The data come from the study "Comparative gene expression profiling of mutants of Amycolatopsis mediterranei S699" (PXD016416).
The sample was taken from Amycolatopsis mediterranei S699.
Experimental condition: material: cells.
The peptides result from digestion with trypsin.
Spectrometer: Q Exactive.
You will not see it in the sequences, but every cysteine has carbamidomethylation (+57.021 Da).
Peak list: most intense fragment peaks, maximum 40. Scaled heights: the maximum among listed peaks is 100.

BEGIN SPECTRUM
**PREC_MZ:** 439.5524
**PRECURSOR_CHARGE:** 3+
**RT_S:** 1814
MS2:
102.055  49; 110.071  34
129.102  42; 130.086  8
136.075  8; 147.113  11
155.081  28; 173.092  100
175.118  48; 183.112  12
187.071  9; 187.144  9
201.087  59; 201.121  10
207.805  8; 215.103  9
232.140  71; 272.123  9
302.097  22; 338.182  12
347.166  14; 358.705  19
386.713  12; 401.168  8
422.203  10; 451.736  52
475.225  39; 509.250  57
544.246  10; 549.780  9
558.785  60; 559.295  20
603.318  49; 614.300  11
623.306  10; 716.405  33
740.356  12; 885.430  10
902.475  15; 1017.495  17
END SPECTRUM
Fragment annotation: y1 +R at 175.118, y2 +G at 232.140, y3 +D at 347.166, y4 +Q at 475.225, y5 +K at 603.318, y6 +L at 716.405, y6^2 at 358.705, y8 +GE at 902.475, y8^2 at 451.736, y9 +D at 1017.495, y9^2 at 509.250, y10^2 +V at 558.785, y11^2 +E at 623.306, b2 +AE at 201.087, y10-H2O^2 at 549.780, y11-H2O^2 at 614.300, a2 at 173.092, internal GE at 187.071, internal VD at 215.103, internal VDG at 272.123, internal DGE at 302.097, internal EVDG at 401.168, imm(E) at 102.055
Rank 1: AEVDGELKQDGR
Estimated confidence: 99%
Mods: none
Elemental formula: C53H89N17O22
Precursor mass error: -1.1 ppm
Protein: 5-oxopent-3-ene-1,2,5-tricarboxylate decarboxylase (RAM_08625, A0A9R0U772)
Observed mass: 1315.635 Da
Order not fixed by the main ion series: G5-E6